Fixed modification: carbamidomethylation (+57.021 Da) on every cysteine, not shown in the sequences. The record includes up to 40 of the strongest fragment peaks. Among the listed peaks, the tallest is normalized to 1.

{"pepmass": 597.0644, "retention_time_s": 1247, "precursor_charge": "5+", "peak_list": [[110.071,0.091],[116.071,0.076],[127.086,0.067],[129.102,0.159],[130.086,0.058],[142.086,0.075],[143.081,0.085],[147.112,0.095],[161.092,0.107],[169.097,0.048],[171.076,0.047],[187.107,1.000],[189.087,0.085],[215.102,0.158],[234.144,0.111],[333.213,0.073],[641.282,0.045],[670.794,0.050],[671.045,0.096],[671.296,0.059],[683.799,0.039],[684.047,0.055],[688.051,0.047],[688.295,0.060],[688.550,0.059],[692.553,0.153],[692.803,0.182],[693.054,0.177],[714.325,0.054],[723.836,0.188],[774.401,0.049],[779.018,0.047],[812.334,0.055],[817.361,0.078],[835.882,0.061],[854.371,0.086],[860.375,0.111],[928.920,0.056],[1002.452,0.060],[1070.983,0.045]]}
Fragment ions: y1 at 147.112, y2 at 234.144, y3 at 333.213, y12^2 at 723.836, y14^2 at 835.882, y15^2 at 928.920, y16^2 at 1002.452, y17^2 at 1070.983, y17^3 at 714.325, y19^3 at 779.018, y20^3 at 817.361, y21^3 at 860.375, b2 at 215.102, y1-18 at 129.102, y1-17 at 130.086, a2 at 187.107, int ST-28 at 161.092, int ST-18 at 171.076, int ST at 189.087, Imm-H at 110.071
Suggested sequence: DVSTEN[Deamidated]GHHFWSHPDREKEDEDVSK
Chance of being right: 90%
Calculated mass: 2980.2860 Da
Error: -0.1 ppm
Matched intensity: 63%
Cleavages seen: 12 of 24
Protein: Sarcoplasmic reticulum histidine-rich calcium-binding protein (HRC, P23327)
Protein's organism: Homo sapiens
Neutral mass: 2980.286 Da
Order taken from the database: D1-V2, S3-T4, G7-H8, S12-H13, P14-D22

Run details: Sample source (organism): Homo sapiens. Enzymatic digestion was performed using trypsin. The instrument in this experiment was Q Exactive; ions were fragmented by HCD.